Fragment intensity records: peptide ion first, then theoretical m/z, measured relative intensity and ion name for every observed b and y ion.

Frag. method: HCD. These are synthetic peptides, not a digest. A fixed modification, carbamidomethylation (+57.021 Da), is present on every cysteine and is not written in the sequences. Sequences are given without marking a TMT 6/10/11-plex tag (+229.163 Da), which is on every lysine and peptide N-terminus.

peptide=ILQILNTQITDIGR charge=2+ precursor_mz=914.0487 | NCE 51
175.119 619 y1
232.140 190 y2
343.254 999 b1
345.224 779 y3
452.248 20 y8++
456.338 629 b2
460.251 40 y4
509.270 10 y9++
561.299 20 y5
584.397 869 b3
674.383 20 y6
697.481 280 b4
802.442 10 y7
810.565 80 b5
903.489 10 y8
924.608 30 b6

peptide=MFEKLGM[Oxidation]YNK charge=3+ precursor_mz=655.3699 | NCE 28
361.211 20 b1
376.276 10 y1
497.793 10 b4++
554.335 30 b5++
582.846 10 b6++
653.382 10 y3
656.364 999 b7++
664.394 10 y7++

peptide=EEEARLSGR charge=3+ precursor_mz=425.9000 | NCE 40
175.119 999 y1
232.140 180 y2
319.172 709 y3
330.201 969 y6++
359.213 569 b1
394.722 240 y7++
422.722 200 b5++
432.257 819 y4
459.244 220 y8++
488.255 779 b2
617.298 649 b3
688.335 160 b4

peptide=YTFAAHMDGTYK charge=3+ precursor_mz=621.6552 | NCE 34
376.276 260 y1
393.234 50 b1
460.745 500 b6++
494.281 50 b2
526.265 80 b7++
539.339 220 y2
540.771 140 y7++
576.289 20 y8++
583.779 300 b8++
612.289 80 b9++
640.387 110 y3
641.350 110 b3
662.813 40 b10++
697.408 390 y4
712.387 380 b4
735.866 20 y11++
783.424 999 b5
812.435 509 y5
920.483 40 b6
943.476 330 y6
1080.535 20 y7

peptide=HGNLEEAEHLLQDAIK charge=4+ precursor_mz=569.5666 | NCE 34
184.118 20 b1++
212.629 20 b2++
245.184 40 y2++
269.650 330 b3++
326.192 160 b4++
367.229 50 b1
376.276 999 y1
390.714 170 b5++
416.205 90 b9+++
424.251 40 b2
453.900 70 b10+++
455.235 80 b6++
489.360 519 y2
490.754 40 b7++
491.595 10 b11+++
534.281 20 b12+++
538.294 260 b3
555.275 60 b8++
560.397 160 y3
572.623 60 b13+++
583.858 40 y8++
623.804 320 b9++
651.378 70 b4
675.424 170 y4
680.346 240 b10++
683.898 20 y10++
736.888 150 b11++
748.420 50 y11++
780.420 40 b5
800.918 60 b12++
803.482 80 y5
812.941 40 y12++
858.431 300 b13++
893.950 80 b14++
909.463 20 b6
916.567 60 y6
980.500 10 b7
1029.651 20 y7
1109.542 80 b8

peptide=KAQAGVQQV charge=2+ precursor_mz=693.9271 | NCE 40
118.086 30 y1
246.145 50 y2
374.203 10 y3
429.284 240 b4++
457.795 999 b5++
507.329 440 b6++
571.358 559 b7++
587.428 190 b1
635.388 100 b8++
658.465 100 b2
786.524 140 b3
857.561 120 b4
914.582 300 b5
1013.651 130 b6
1141.709 60 b7

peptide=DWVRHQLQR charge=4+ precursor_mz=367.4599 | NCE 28
175.119 300 y1
208.634 40 y3++
272.664 40 y4++
303.178 799 y2
308.506 240 b5+++
312.854 20 y7+++
341.193 80 y5++
345.197 699 b1
351.193 260 b6+++
374.881 260 y8+++
388.887 30 b7+++
393.727 869 b4++
416.262 519 y3
419.244 529 y6++
431.574 40 b8+++
462.256 999 b5++
468.778 360 y7++
526.285 509 b6++
531.276 230 b2
544.320 190 y4
561.818 50 y8++
582.827 40 b7++
630.345 60 b3
681.379 20 y5
786.446 100 b4

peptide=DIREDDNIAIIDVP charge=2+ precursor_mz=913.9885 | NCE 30
116.071 40 y1
215.139 20 y2
345.197 20 b1
544.265 10 b7++
600.807 40 b8++
636.325 190 b9++
692.867 270 b10++
749.409 100 b11++
806.923 999 b12++
856.457 220 b13++
858.452 10 b5
973.479 20 b6
1271.643 30 b9
1384.727 10 b10
1612.838 20 b12

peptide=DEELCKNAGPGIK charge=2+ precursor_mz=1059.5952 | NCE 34
345.197 360 b1
376.276 999 y1
474.240 160 b2
489.360 90 y2
603.282 280 b3
621.900 80 y8++
643.434 669 y4
674.353 70 b7++
700.456 559 y5
701.916 130 y9++
709.871 120 b8++
716.366 200 b4
738.382 270 b9++
758.458 210 y10++
771.493 330 y6
815.419 280 b11++
822.979 120 y11++
871.961 240 b12++
876.397 100 b5
885.536 190 y7
887.500 849 y12++
1233.655 100 b6
1242.793 50 y8
1347.698 210 b7
1402.824 80 y9
1418.735 140 b8
1475.756 130 b9
1742.915 70 b12
1773.993 50 y12

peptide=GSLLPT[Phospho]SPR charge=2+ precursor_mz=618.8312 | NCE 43
175.119 330 y1
272.172 200 y2
287.192 110 b1
359.204 120 y3
374.224 370 b2
487.308 979 b3
600.392 999 b4